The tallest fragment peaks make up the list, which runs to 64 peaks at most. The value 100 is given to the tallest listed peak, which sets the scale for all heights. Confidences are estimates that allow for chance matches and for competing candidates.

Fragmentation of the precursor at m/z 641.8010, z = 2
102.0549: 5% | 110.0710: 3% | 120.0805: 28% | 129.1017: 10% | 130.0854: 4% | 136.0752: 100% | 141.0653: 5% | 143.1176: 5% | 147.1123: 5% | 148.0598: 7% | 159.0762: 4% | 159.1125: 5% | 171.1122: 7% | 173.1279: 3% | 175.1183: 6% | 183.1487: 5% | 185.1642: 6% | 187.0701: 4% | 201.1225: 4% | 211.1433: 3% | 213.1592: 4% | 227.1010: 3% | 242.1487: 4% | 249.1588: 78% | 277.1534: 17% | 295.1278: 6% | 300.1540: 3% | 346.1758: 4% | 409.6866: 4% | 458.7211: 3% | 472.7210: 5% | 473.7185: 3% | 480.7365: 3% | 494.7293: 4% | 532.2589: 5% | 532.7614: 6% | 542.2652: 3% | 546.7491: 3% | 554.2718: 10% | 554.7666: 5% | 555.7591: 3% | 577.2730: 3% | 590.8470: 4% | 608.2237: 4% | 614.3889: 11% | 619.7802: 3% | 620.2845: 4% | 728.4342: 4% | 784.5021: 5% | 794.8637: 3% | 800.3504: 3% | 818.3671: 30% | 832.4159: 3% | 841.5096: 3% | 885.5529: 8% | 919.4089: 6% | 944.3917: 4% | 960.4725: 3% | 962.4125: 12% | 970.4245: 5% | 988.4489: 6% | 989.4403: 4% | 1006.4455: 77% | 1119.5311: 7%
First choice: none found
Neutral mass: 1281.587 Da

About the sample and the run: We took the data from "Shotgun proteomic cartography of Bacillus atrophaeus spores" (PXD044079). The sample comes from Bacillus atrophaeus ATCC 9372. Recorded for this sample: strain: ATCC 9372; material: spores; extract: SDS-PAGE single band, trypsin digest. Proteins were cut into peptides with trypsin. Measurements were performed with Q Exactive HF as the instrument.